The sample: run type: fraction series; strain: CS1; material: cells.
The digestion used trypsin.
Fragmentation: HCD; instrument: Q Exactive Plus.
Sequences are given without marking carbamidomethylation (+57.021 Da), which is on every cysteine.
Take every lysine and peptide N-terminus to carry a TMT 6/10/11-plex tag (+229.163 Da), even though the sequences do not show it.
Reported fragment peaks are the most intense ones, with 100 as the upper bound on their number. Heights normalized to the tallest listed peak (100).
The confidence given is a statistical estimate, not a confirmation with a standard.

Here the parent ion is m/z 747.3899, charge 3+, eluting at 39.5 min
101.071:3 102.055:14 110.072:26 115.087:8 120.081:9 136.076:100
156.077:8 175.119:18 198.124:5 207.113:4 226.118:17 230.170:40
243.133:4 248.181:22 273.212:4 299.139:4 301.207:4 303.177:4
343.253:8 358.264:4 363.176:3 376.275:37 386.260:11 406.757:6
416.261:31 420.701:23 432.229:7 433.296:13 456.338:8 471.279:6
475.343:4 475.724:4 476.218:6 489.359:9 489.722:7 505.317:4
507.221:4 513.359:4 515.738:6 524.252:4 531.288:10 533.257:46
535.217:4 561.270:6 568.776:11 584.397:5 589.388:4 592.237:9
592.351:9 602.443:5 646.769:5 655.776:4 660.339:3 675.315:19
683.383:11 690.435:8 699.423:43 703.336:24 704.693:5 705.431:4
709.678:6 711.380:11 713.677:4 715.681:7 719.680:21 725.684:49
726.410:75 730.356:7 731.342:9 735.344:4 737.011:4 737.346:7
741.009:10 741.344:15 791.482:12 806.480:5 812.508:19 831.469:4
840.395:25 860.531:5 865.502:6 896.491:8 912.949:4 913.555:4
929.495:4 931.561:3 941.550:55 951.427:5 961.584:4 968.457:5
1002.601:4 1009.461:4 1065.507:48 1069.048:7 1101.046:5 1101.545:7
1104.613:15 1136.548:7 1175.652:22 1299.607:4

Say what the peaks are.
101.071 = immonium Q | 102.055 = immonium E | 110.072 = immonium H | 136.076 = immonium Y | 175.119 = y1 | 198.124 = PQ-CO internal | 226.118 = PQ internal | 230.170 = whole tag | 243.133 = LE internal | 303.177 = y3 | 343.253 = b1 | 363.176 = PQH internal | 416.261 = y4 | 420.701 = y8++ | 456.338 = b2 | 475.724 = y9-H2O++ | 476.218 = y9-NH3++ | 513.359 = b3 | 524.252 = y10-H2O++ | 531.288 = y5 | 533.257 = y10++ | 568.776 = y11++ | 584.397 = b4 | 699.423 = b5 | 703.336 = y7 | 812.508 = b6 | 840.395 = y8 | 912.949 = b15++ | 913.555 = a7 | 941.550 = b7 | 951.427 = y9-NH3 | 968.457 = y9 | 1065.507 = y10 | 1104.613 = b8 | 1136.548 = y11 | 1175.652 = b9 | 1299.607 = y12

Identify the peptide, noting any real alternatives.
LLGADLEYAPQHGDDLGAR (confident)

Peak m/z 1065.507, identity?
The peak at m/z 1065.507 is y10: the last 10 residues (PQHGDDLGAR), charge 1+.

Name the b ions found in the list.
b1, b2, b3, b4, b5, b6, b7, b8, b9 and b15.